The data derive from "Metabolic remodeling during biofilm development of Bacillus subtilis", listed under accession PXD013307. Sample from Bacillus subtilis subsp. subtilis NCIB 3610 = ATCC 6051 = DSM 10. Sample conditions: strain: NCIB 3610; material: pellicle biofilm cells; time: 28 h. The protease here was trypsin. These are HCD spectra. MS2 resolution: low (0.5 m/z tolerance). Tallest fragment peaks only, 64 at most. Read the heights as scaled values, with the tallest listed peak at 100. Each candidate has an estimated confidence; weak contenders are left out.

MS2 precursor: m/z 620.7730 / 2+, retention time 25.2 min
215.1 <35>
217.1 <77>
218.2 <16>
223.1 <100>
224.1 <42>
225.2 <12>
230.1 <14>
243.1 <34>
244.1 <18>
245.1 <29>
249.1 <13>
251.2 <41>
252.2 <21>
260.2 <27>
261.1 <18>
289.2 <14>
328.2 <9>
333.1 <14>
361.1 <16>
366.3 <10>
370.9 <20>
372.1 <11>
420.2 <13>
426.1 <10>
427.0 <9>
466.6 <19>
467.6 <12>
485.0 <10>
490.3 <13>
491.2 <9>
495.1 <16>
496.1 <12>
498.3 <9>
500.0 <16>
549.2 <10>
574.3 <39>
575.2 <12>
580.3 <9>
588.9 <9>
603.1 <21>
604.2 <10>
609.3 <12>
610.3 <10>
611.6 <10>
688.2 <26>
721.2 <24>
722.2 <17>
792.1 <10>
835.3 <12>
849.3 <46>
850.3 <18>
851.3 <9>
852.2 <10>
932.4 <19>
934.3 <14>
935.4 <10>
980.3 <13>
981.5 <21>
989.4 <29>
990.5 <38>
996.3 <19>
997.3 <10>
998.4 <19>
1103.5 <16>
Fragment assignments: y9 (849.3), b2-H2O (243.1), y7 (721.2), y9 iso1 (850.3), y7++ (361.1), y3 (289.2), b9-H2O (934.3), y10 (980.3), y4 (420.2), precursor-H2O++ (611.6), y8 (792.1), y5 (549.2), b9-H2O iso1 (935.4)
Plausible peptides:
* M[+15.9949]LMGAGDEMAAK | favoured
* MLM[+15.9949]GAGDEMAAK | outside chance
Positional isomers that this scan does not fully resolve.